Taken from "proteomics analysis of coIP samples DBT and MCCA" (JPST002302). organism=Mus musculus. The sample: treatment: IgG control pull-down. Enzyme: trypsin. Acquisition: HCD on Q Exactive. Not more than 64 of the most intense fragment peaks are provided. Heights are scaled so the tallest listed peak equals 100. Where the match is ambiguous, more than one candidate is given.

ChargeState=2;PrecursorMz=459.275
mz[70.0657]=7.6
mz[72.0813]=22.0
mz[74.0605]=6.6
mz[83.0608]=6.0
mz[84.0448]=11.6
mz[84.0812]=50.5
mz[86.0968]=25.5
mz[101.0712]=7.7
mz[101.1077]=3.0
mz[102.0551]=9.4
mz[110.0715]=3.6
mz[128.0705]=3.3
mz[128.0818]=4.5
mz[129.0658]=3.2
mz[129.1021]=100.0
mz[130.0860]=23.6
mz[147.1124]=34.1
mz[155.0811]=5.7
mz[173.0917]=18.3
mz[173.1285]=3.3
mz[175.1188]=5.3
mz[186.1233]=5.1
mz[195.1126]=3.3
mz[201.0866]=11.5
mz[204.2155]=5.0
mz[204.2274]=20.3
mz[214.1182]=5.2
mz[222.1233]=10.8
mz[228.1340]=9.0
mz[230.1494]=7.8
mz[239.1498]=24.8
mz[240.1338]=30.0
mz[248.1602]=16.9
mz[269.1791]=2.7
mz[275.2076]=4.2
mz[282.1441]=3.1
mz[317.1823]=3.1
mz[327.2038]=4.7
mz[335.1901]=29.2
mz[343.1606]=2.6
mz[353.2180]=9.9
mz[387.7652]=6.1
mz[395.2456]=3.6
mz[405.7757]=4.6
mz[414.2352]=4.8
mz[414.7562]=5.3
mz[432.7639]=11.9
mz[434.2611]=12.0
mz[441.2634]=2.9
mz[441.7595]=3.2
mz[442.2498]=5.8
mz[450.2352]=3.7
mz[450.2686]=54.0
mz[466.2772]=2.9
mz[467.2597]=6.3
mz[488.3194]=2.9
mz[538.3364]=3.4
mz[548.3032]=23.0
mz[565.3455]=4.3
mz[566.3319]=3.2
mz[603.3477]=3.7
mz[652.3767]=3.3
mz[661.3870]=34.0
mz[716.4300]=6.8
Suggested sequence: QKLNVSTK, near certain, 99%
Calculated mass: 916.5342 Da
Intensity explained: 75%
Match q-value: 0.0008
Order taken from the database: none
Ions assigned: 147.1124 [y1+], 248.1602 [y2+], 335.1901 [y3+], 434.2611 [y4+], 548.3032 [y5+], 661.3870 [y6+], 395.2456 [y7++], 129.1021 [y1-H2O+], 130.0860 [y1-NH3+], 230.1494 [y2-H2O+], 317.1823 [y3-H2O+], 239.1498 [b2-H2O+], 240.1338 [b2-NH3+], 353.2180 [b3-NH3+], 466.2772 [b4-H2O+], 467.2597 [b4-NH3+], 565.3455 [b5-H2O+], 566.3319 [b5-NH3+], 652.3767 [b6-H2O+], 101.0712 [a1+], 450.2686 [precursor-H2O++], 186.1233 [internal NV-CO], 214.1182 [internal NV], 228.1340 [internal LN], 327.2038 [internal LNV], 414.2352 [internal LNVS], 72.0813 [immonium V], 74.0605 [immonium T], 84.0448 [immonium Q-NH3], 84.0812 [immonium K-NH3], 86.0968 [immonium L/I], 101.1077 [immonium K]